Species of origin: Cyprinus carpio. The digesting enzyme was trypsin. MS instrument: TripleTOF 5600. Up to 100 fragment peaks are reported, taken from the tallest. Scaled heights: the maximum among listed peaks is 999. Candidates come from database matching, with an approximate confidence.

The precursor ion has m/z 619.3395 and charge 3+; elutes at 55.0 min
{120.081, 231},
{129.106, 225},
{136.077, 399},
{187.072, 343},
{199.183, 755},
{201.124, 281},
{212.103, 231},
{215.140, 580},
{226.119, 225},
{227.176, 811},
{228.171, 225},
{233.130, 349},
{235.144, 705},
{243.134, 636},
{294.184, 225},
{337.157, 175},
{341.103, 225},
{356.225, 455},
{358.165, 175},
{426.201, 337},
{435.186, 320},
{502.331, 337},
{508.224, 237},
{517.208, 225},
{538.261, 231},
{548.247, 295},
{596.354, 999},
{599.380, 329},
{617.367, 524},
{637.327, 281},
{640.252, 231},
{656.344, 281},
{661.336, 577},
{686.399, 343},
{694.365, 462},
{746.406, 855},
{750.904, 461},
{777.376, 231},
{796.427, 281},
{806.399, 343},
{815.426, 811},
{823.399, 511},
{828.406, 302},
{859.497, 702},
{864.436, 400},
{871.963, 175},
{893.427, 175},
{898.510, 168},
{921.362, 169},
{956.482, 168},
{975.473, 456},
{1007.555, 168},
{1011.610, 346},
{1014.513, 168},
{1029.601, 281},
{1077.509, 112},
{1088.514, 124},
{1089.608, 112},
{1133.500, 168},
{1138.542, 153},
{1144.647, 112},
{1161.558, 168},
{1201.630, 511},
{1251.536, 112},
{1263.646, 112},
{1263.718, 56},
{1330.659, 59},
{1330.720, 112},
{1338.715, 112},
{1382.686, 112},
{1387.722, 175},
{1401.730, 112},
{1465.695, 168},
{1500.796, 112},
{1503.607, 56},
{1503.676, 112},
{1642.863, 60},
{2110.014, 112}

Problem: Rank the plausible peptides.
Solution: {"LLELGEGDGLLEDKQVK": "99%"}

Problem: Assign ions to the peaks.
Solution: y6 (746.41) | b2 (227.18) | y15²⁺ (815.43) | a2 (199.18) | y7 (859.50) | y5 (617.37) | y11 (1201.63) | y13²⁺ (694.37) | y14²⁺ (750.90) | b3 (356.23) | y15-H2O²⁺ (806.40) | y4 (502.33) | y9 (1029.60) | y2-H2O (228.17) | int LED (358.17) | y16²⁺ (871.96) | y13 (1387.72) | y10 (1144.65) | y14 (1500.80) | y12 (1330.66)